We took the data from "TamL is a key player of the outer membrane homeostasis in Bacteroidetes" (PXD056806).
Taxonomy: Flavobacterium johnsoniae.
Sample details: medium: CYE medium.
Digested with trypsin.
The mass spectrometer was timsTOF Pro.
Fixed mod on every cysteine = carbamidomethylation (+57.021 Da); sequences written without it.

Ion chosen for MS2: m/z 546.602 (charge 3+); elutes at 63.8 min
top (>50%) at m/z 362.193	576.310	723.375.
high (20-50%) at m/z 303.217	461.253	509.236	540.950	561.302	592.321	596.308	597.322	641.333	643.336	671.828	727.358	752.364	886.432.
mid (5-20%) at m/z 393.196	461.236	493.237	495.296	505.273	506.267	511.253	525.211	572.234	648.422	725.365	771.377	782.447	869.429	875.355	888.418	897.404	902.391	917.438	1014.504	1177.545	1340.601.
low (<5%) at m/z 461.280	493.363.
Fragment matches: 303.217 is y(2)+, 505.273 is y(4)+, 576.310 is y(5)+, 723.375 is y(6)+, 362.193 is y(6)++, 886.432 is y(7)+, 1014.504 is y(8)+, 1177.545 is y(9)+, 1340.601 is y(10)+, 727.358 is y(11)++, 461.236 is b(4)+, 752.364 is b(6)+, 869.429 is y(7)-NH3+, 897.404 is b(7)-H2O+
Peptide: PSIYYQYFASDKR, probability 99%
PTMs: none
Chemical formula: C77H108N18O22
Theoretical neutral mass: 1636.7886 Da
Intensity explained: 50%
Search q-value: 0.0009
Protein's organism: Flavobacterium johnsoniae
Measured neutral mass: 1636.784 Da
Residues whose order the peaks leave open: P1-S2, S10-D11, K12-R13